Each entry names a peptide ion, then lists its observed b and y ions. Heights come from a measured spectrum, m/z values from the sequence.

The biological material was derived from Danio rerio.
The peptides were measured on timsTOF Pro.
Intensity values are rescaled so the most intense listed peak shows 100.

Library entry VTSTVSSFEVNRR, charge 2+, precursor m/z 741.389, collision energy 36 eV
201.123/48.7 [b_2]
288.155/100.0 [b_3]
331.220/41.9 [y_2]
389.203/13.5 [b_4]
445.263/31.1 [y_3]
488.271/67.6 [b_5]
544.331/35.1 [y_4]
673.374/58.1 [y_5]
820.442/25.7 [y_6]
907.474/41.9 [y_7]
994.506/39.2 [y_8]
1037.515/12.2 [b_10]
1093.575/55.4 [y_9]
1194.623/29.7 [y_10]
1307.659/12.2 [b_12]

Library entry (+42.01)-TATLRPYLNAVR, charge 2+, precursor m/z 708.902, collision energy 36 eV
274.187/6.5 [y_2]
316.150/15.2 [b_3]
345.224/3.0 [y_3]
429.234/9.5 [b_4]
459.267/15.2 [y_4]
572.352/21.4 [y_5]
585.336/48.2 [b_5]
682.388/5.1 [b_6]
735.415/11.7 [y_6]
832.468/100.0 [y_7]
845.452/18.2 [b_7]
958.536/11.7 [b_8]
988.569/2.7 [y_8]
1072.579/19.5 [b_9]
1143.616/16.5 [b_10]
1242.684/21.9 [b_11]

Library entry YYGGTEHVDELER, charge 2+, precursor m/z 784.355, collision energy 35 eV
304.162/31.2 [y_2]
327.134/15.6 [b_2]
384.155/67.2 [b_3]
417.246/78.1 [y_3]
441.177/17.2 [b_4]
542.225/76.6 [b_5]
546.288/35.9 [y_4]
661.315/78.1 [y_5]
671.267/48.4 [b_6]
760.384/76.6 [y_6]
808.326/39.1 [b_7]
897.442/29.7 [y_7]
907.394/35.9 [b_8]
1022.421/50.0 [b_9]
1026.485/100.0 [y_8]
1241.576/59.4 [y_11]
1393.591/20.3 [b_12]

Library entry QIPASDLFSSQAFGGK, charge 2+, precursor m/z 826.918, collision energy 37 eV
261.156/31.0 [y_3]
408.224/14.3 [y_4]
410.240/100.0 [b_4]
479.261/14.3 [y_5]
497.272/11.9 [b_5]
607.320/47.6 [y_6]
612.299/11.9 [b_6]
694.352/13.1 [y_7]
725.383/13.1 [b_7]
781.384/89.3 [y_8]
872.451/53.6 [b_8]
928.452/34.5 [y_9]
1041.536/63.1 [y_10]
1243.595/41.7 [y_12]
1314.632/10.7 [y_13]
1411.685/33.3 [y_14]

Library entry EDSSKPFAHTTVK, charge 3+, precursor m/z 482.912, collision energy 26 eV
245.077/31.2 [b_2]
293.171/46.2 [y_5 2+]
347.229/40.9 [y_3]
402.224/73.1 [y_7 2+]
419.141/28.0 [b_4]
448.277/49.5 [y_4]
450.751/100.0 [y_8 2+]
500.230/53.8 [b_9 2+]
514.798/59.1 [y_9 2+]
550.754/44.1 [b_10 2+]
558.314/41.9 [y_10 2+]
585.336/77.4 [y_5]
601.278/50.5 [b_11 2+]
601.830/53.8 [y_11 2+]
650.812/50.5 [b_12 2+]
656.373/49.5 [y_6]
659.344/23.7 [y_12 2+]
791.357/11.8 [b_7]
803.441/44.1 [y_7]
862.394/47.3 [b_8]
900.494/80.7 [y_8]
1028.589/19.4 [y_9]

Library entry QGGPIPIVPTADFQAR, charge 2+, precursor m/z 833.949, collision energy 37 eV
243.109/44.3 [b_3]
340.162/21.7 [b_4]
374.215/6.7 [y_3]
453.246/100.0 [b_5]
521.283/11.9 [y_4]
550.298/16.5 [b_6]
636.310/18.0 [y_5]
663.382/28.9 [b_7]
707.347/5.2 [y_6]
762.451/10.3 [b_8]
808.395/19.6 [y_7]
905.448/33.5 [y_8]
960.551/12.4 [b_10]
1004.516/21.1 [y_9]
1031.588/4.6 [b_11]
1117.600/10.8 [y_10]
1146.615/6.2 [b_12]
1214.653/40.7 [y_11]
1327.737/4.6 [y_12]
1424.790/20.1 [y_13]

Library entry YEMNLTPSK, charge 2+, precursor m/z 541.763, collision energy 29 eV
234.145/17.7 [y_2]
293.113/38.0 [b_2]
331.198/100.0 [y_3]
424.154/13.1 [b_3]
432.245/83.5 [y_4]
538.197/10.5 [b_4]
545.329/17.7 [y_5]
651.281/3.8 [b_5]
659.372/49.8 [y_6]
752.328/4.6 [b_6]
790.413/56.5 [y_7]
919.455/70.9 [y_8]

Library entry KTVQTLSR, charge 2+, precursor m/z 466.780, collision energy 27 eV
230.150/11.6 [b_2]
262.151/8.4 [y_2]
329.218/26.8 [b_3]
375.235/20.8 [y_3]
457.277/5.2 [b_4]
476.283/63.2 [y_4]
558.325/8.4 [b_5]
604.341/82.8 [y_5]
671.409/14.8 [b_6]
703.410/70.4 [y_6]
758.441/3.6 [b_7]
804.457/100.0 [y_7]

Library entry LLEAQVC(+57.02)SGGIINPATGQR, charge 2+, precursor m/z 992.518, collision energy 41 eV
227.175/66.4 [b_2]
303.178/18.8 [y_2]
356.218/40.2 [b_3]
360.199/100.0 [y_3]
427.255/45.9 [b_4]
461.247/39.4 [y_4]
532.284/40.2 [y_5]
555.314/34.4 [b_5]
629.337/87.7 [y_6]
654.382/75.4 [b_6]
743.379/57.4 [y_7]
814.413/35.3 [b_7]
856.464/36.9 [y_8]
901.445/24.6 [b_8]
958.466/28.7 [b_9]
969.548/22.9 [y_9]
1015.488/19.7 [b_10]
1026.569/18.0 [y_10]
1083.591/7.4 [y_11]
1128.572/8.2 [b_11]
1170.623/32.8 [y_12]
1241.656/9.0 [b_12]
1330.653/9.0 [y_13]
1429.722/9.0 [y_14]

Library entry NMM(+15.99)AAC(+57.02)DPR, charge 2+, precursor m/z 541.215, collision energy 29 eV
272.172/44.8 [y_2]
393.126/45.8 [b_3]
464.163/10.4 [b_4]
535.200/44.8 [b_5]
547.229/11.5 [y_4]
618.266/50.0 [y_5]
689.304/18.8 [y_6]
695.231/100.0 [b_6]
836.339/9.4 [y_7]
967.379/22.9 [y_8]

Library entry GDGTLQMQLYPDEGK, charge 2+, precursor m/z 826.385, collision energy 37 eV
331.125/25.5 [b_4]
333.177/10.2 [y_3]
444.209/14.6 [b_5]
448.204/12.1 [y_4]
545.257/100.0 [y_5]
572.267/26.1 [b_6]
703.308/13.4 [b_7]
708.320/35.7 [y_6]
821.404/24.2 [y_7]
831.367/5.7 [b_8]
944.451/13.4 [b_9]
949.463/23.6 [y_8]
1080.503/15.9 [y_9]
1107.514/24.8 [b_10]

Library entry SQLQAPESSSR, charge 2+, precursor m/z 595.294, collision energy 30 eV
216.098/10.5 [b_2]
329.182/26.3 [b_3]
349.183/8.5 [y_3]
436.215/21.6 [y_4]
457.241/9.1 [b_4]
528.278/12.7 [b_5]
565.258/6.2 [y_5]
625.330/6.0 [b_6]
662.310/100.0 [y_6]
733.348/26.0 [y_7]
861.406/30.5 [y_8]
974.490/20.9 [y_9]

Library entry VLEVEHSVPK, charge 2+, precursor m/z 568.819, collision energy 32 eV
213.160/65.2 [b_2]
244.166/49.7 [y_2]
342.202/63.0 [b_3]
343.234/9.9 [y_3]
430.266/28.2 [y_4]
441.271/35.9 [b_4]
567.325/47.0 [y_5]
570.313/20.4 [b_5]
696.367/34.3 [y_6]
707.372/25.4 [b_6]
794.404/26.0 [b_7]
795.436/28.2 [y_7]
893.473/19.9 [b_8]
924.479/100.0 [y_8]
1037.563/12.7 [y_9]

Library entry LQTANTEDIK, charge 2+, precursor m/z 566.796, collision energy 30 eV
242.150/73.3 [b_2]
260.197/76.7 [y_2]
375.224/100.0 [y_3]
504.266/41.7 [y_4]
605.314/58.3 [y_5]
719.357/58.3 [y_6]
790.394/16.7 [y_7]
891.442/96.7 [y_8]
1019.500/15.0 [y_9]